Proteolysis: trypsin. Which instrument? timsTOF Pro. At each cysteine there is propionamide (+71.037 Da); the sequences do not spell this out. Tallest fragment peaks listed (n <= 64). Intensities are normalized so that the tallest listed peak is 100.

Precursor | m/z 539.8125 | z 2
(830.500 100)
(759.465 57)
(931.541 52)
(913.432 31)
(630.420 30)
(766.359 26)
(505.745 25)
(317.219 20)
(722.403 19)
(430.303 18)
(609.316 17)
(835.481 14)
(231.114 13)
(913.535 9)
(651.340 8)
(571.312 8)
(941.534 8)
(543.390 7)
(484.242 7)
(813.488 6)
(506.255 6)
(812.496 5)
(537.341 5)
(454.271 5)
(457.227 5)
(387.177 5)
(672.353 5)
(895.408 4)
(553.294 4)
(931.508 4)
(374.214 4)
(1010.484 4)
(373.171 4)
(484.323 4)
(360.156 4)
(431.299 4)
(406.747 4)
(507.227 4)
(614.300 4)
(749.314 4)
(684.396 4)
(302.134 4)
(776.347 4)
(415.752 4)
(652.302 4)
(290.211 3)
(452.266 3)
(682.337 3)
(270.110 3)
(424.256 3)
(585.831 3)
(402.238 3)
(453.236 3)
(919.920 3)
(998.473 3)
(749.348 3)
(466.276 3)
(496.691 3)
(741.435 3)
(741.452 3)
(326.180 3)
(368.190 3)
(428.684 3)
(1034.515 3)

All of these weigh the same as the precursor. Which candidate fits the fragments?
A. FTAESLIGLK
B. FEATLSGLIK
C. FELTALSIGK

Choose A, FTAESLIGLK. The matched b and y ions number 9 for A, 4 for B and 3 for C.

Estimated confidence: confident
Assigned peaks:
231.11 b2-H2O
302.13 internal TAE
317.22 y3
406.75 y8-H2O²⁺
415.75 y8²⁺
430.30 y4
466.28 y9²⁺
543.39 y5
630.42 y6
741.45 y7-H2O
759.47 y7
812.50 y8-H2O
830.50 y8
913.54 y9-H2O
931.54 y9